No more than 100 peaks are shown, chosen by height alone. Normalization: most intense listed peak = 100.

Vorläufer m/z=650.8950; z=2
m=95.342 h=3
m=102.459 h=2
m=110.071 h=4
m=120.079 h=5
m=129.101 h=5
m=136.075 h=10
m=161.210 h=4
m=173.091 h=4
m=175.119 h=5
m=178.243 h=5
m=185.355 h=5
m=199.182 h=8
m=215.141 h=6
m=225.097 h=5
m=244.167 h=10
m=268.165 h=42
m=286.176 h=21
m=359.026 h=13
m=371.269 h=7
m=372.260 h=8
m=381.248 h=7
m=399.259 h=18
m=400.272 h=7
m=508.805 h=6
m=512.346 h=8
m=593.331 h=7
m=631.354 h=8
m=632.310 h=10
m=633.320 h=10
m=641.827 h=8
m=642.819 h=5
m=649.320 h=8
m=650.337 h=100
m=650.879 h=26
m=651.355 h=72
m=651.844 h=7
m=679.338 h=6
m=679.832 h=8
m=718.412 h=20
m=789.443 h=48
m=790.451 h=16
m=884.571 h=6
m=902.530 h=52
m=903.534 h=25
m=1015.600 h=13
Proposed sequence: ATLILASSTAKPK (confident)
Modifications: none | Matched intensity: 45% | Backbone bonds with an ion: 7 of 12 | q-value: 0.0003
Interpreted peaks:
| m/z | ion |
|---|---|
| 129.10 | y1-H2O |
| 173.09 | b2 |
| 215.14 | int(TL) |
| 244.17 | y2 |
| 268.17 | b3-H2O |
| 286.18 | b3 |
| 372.26 | y3 |
| 381.25 | b4-H2O |
| 399.26 | b4 |
| 512.35 | b5 |
| 718.41 | y7 |
| 789.44 | y8 |
| 790.45 | y8 iso1 |
| 902.53 | y9 |
| 903.53 | y9 iso1 |
| 1015.60 | y10 |

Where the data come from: Sample conditions: organism: Saccharomyces cerevisiae. Protease used: trypsin. Ion dissociation was performed by HCD.